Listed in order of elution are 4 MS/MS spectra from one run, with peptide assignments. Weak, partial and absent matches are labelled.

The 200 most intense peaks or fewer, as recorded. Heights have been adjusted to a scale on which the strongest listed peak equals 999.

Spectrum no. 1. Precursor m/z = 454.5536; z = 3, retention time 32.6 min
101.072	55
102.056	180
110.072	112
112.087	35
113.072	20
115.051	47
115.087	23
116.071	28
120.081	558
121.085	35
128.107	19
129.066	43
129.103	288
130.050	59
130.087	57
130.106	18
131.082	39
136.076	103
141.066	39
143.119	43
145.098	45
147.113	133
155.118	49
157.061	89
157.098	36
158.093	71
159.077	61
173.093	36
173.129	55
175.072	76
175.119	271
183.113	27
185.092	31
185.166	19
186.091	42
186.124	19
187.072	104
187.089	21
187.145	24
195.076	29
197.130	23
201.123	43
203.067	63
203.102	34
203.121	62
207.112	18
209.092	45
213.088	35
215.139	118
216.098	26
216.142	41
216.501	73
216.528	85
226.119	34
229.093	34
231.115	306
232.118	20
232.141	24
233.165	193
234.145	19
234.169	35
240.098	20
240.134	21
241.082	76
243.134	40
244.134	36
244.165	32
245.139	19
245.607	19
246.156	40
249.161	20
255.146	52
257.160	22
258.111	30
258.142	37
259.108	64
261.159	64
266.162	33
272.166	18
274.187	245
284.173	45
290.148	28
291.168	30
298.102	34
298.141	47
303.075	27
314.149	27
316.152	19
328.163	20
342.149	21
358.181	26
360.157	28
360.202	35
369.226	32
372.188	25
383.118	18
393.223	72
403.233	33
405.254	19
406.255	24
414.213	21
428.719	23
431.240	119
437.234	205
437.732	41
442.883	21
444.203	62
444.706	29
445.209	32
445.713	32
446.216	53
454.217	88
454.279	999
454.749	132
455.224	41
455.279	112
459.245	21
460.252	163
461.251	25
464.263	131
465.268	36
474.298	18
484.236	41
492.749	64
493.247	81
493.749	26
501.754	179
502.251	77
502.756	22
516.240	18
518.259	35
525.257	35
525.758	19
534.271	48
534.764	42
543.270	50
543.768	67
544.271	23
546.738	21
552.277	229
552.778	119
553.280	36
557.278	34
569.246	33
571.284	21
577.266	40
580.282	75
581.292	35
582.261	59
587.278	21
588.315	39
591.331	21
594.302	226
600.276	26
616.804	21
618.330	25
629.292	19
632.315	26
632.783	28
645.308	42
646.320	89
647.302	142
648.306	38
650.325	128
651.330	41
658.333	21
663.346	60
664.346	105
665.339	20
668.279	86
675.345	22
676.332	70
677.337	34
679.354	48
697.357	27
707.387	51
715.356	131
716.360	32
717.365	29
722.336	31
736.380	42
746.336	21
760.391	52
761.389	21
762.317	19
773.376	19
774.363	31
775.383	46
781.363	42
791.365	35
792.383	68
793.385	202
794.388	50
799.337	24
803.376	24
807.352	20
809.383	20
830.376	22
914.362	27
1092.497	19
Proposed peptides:
#1 E[Dehydrated]FTEREQGEVR [0.60]
#2 EFT[Dehydrated]EREQGEVR [0.20]
#3 EFTE[Dehydrated]REQGEVR [0.05]
Too few site-determining ions to place the modification firmly.
Protein's organism: Homo sapiens
Observed mass: 1360.639 Da
Identified fragments, taking the likeliest candidate:
Q immonium: 101.07
E immonium: 102.06
R-NH3 immonium: 112.09
F immonium: 120.08
F immonium iso1: 121.09
y1-NH3: 158.09
y1: 175.12
a2: 231.12
a2 iso1: 232.12
y2-NH3: 257.16
b2: 259.11
y2: 274.19
b5-H2O++: 314.15
b3-H2O: 342.15
b3: 360.16
y3: 403.23
REQ internal: 414.21
y7-NH3++: 428.72
y7++: 437.23
y7++ iso1: 437.73
y4: 460.25
y8-H2O++: 492.75
y8-NH3++: 493.25
y8-NH3++ iso1: 493.75
y8++: 501.75
y8++ iso1: 502.25
y8++ iso2: 502.76
TERE internal: 516.24
FTER internal: 534.27
y9-H2O++: 543.27
y9-NH3++: 543.77
y9-NH3++ iso1: 544.27
y9++: 552.28
y9++ iso1: 552.78
y9++ iso2: 553.28
y5-NH3: 571.28
y5: 588.32
y10-H2O++: 616.80
b5: 645.31

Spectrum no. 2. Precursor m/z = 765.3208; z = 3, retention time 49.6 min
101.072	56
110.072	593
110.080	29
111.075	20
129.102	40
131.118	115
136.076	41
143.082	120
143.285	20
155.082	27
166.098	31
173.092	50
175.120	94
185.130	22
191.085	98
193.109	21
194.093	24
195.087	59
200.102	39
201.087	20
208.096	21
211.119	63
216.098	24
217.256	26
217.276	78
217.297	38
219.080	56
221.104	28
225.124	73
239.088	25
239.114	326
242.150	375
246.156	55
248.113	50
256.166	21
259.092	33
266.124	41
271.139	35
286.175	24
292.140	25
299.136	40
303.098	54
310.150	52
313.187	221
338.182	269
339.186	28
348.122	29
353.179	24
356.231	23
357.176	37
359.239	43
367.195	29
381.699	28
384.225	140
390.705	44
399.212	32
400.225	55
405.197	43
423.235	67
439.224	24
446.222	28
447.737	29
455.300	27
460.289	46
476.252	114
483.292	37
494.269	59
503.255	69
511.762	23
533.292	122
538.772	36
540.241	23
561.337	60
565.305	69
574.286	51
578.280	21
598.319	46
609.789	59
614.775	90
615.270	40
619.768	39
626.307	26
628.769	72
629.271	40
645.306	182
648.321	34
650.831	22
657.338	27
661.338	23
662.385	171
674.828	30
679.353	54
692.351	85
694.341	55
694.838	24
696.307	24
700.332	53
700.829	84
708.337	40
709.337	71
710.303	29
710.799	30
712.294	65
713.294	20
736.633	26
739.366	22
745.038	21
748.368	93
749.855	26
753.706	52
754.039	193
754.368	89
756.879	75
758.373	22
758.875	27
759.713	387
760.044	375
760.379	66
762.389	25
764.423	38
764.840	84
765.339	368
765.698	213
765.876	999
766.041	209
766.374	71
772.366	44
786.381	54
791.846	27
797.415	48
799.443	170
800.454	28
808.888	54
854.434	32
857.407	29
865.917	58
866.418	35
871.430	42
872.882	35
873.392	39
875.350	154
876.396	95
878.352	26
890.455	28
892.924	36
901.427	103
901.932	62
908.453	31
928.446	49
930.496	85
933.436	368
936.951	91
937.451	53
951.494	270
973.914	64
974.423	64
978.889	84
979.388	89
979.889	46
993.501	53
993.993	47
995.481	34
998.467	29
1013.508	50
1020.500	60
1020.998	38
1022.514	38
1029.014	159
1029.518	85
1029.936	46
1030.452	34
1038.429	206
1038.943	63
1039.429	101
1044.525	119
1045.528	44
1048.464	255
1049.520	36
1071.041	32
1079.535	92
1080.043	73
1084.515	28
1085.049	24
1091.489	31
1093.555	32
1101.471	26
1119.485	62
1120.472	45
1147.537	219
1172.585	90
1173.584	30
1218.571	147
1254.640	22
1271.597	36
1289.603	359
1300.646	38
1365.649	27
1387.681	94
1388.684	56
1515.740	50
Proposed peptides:
#1 SMESN[Deamidated]GRPASTHYYGDSDYR [0.60]
Observed mass: 2292.941 Da
Identified fragments:
H immonium: 110.07
H immonium iso1: 111.08
Y immonium: 136.08
y1: 175.12
a2: 191.09
b2: 219.08
y2: 338.18
y2 iso1: 339.19
b3: 348.12
y4: 540.24
b12-H2O++: 619.77
b12++: 628.77
b12++ iso1: 629.27
b13++: 710.30
b13++ iso1: 710.80
y6: 712.29
y6 iso1: 713.29
b14++: 791.85
y15++: 872.88
y15++ iso1: 873.39
y7: 875.35
y17++: 973.91
y17++ iso1: 974.42
b18++: 978.89
b18++ iso1: 979.39
b18++ iso2: 979.89
y18-NH3++: 1029.94
y8: 1038.43
y8 iso1: 1039.43
b11-H2O: 1101.47
b11: 1119.49

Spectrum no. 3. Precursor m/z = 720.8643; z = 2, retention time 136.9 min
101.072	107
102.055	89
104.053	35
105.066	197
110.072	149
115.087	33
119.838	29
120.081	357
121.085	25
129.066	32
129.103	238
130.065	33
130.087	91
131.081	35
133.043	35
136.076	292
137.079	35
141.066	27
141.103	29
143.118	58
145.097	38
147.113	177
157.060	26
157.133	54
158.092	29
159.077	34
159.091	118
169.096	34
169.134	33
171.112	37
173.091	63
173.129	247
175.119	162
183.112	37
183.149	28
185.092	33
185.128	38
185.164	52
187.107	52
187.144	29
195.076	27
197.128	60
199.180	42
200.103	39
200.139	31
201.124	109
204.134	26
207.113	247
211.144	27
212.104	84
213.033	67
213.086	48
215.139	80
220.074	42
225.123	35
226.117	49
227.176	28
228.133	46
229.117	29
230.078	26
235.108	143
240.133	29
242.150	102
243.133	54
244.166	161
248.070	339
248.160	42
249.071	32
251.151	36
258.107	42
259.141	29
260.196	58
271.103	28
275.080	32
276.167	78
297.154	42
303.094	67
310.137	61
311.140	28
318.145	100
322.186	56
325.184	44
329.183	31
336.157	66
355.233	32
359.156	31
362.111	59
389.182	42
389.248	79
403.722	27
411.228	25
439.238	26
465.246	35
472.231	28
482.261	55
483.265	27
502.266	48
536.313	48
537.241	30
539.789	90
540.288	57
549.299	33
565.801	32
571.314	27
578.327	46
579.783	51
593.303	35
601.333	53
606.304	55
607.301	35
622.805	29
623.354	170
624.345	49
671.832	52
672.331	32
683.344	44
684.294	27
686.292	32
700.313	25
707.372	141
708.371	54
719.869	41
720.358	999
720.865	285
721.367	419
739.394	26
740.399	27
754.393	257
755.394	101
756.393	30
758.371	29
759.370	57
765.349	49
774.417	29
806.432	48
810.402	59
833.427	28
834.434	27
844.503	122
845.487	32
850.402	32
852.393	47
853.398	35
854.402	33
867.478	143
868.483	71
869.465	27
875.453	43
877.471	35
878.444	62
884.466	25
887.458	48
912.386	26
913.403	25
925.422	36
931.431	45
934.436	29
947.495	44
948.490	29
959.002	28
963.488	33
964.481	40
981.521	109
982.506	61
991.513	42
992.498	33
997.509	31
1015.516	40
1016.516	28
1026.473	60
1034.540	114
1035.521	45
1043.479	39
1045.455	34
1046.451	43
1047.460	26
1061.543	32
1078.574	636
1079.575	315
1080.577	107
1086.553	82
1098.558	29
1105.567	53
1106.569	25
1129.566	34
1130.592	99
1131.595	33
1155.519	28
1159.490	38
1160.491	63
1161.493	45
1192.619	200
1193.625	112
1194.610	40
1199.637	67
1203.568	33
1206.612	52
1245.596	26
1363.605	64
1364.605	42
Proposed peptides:
#1 SFTASCPVSAFVPK [0.99]
Theoretical neutral mass: 1439.7119 Da
Error: +1.5 ppm
Protein's organism: Homo sapiens
Observed mass: 1439.714 Da
Identified fragments:
F immonium: 120.08
F immonium iso1: 121.09
y1-H2O: 129.10
y1-NH3: 130.09
y1: 147.11
a2: 207.11
b2: 235.11
y2: 244.17
b3-H2O: 318.15
b3: 336.16
b4-H2O: 389.18
y9-H2O++: 465.25
prec++: 720.87
prec++ iso1: 721.37
y8: 844.50
y9: 947.50
y9 iso1: 948.49
y10: 1034.54
y11: 1105.57
y11 iso1: 1106.57
y12: 1206.61

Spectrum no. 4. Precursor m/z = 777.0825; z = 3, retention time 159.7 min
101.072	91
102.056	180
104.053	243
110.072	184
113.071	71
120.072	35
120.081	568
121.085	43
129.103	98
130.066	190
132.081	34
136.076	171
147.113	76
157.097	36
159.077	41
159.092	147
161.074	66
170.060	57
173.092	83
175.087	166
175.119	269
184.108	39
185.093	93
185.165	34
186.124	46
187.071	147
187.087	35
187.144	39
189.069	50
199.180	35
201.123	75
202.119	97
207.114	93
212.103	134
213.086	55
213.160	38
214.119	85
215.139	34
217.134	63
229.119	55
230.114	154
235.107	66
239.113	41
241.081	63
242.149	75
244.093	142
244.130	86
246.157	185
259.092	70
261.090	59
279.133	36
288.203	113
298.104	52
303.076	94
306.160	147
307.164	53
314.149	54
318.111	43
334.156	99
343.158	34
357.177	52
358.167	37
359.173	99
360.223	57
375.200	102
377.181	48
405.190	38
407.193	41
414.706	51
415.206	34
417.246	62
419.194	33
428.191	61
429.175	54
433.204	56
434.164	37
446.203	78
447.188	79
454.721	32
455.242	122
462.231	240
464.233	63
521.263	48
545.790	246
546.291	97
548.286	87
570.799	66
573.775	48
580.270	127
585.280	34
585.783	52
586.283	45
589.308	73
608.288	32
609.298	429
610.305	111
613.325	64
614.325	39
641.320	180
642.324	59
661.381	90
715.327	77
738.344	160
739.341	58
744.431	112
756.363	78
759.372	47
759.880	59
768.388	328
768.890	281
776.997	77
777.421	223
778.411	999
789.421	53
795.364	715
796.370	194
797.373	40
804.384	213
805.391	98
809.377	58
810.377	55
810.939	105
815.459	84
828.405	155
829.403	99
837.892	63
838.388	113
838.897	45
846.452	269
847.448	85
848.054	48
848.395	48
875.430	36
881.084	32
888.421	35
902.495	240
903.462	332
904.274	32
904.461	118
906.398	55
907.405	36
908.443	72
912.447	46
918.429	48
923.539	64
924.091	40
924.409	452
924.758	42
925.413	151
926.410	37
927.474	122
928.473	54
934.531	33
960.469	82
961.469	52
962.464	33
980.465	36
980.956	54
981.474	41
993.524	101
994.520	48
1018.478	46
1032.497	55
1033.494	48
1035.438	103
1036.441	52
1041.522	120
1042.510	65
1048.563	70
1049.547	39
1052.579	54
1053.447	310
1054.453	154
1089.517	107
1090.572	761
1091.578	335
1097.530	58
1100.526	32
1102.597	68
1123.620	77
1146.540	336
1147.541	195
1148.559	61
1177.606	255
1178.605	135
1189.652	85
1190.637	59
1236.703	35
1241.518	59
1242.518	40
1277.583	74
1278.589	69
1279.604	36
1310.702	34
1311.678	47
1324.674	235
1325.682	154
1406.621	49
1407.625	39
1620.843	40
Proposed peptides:
#1 THCPIYLVNVSSISAGDVIAAAK [0.90]
Theoretical neutral mass: 2328.2148 Da
Error: +4.7 ppm
Protein's organism: Homo sapiens
Observed mass: 2328.226 Da
Identified fragments:
H immonium: 110.07
y1-H2O: 129.10
Y immonium: 136.08
y1: 147.11
y2-NH3: 201.12
b2: 239.11
b6++: 358.17
y4: 360.22
b7++: 414.71
b7++ iso1: 415.21
b8-H2O++: 455.24
b8++: 464.23
b9++: 521.26
b10++: 570.80
b6: 715.33
y8: 744.43
y9: 815.46
b7: 828.41
b7 iso1: 829.40
y10: 902.50
b8: 927.47
b8 iso1: 928.47
b9: 1041.52
y12: 1102.60
y13: 1189.65

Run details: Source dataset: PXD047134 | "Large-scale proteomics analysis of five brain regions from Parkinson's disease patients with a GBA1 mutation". Biological source: Homo sapiens. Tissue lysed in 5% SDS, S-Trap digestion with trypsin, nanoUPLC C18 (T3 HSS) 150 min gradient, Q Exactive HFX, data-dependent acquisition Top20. The sample: material: brain tissue; clinical group: idiopathic Parkinson's disease. Proteins were proteolysed with trypsin. Fragmentation technique: HCD.